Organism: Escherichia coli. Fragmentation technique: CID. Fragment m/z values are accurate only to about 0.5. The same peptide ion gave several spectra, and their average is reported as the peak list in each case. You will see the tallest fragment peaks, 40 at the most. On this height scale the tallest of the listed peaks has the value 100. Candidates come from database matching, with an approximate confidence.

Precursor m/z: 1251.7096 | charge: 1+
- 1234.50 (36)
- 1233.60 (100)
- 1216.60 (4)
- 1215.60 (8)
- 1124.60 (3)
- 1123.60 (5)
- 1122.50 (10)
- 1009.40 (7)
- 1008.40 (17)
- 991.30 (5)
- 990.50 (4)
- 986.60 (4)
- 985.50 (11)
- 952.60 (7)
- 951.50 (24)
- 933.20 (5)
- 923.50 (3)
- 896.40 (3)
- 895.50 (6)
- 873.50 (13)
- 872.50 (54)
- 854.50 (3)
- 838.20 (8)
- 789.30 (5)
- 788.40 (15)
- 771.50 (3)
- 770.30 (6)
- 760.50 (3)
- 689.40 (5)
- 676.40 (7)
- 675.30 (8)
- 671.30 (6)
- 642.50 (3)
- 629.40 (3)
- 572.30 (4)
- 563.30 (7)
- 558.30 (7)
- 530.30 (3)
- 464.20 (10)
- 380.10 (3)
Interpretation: EHIPVLVYGPK 0.99
PTMs: none
Elemental formula: C60H94N14O15
Calculated mass: 1250.7023 Da
Explained intensity: 68%
Protein match: Phosphopentomutase (deoB, P0A6K6)
Protein positions: 362-372
Protein's organism: Escherichia coli
Stretches of unproven order: P4-L6, P10-K11
Fragment ions:
464.20  y4
558.30  b5-H2O
563.30  y5
788.40  b7
789.30  b7 M+1
872.50  y8
873.50  y8 M+1
951.50  b8
952.60  b8 M+1
985.50  y9
986.60  y9 M+1
990.50  b9-H2O
1008.40  b9
1009.40  b9 M+1
1122.50  y10
1123.60  y10 M+1
1233.60  precursor-H2O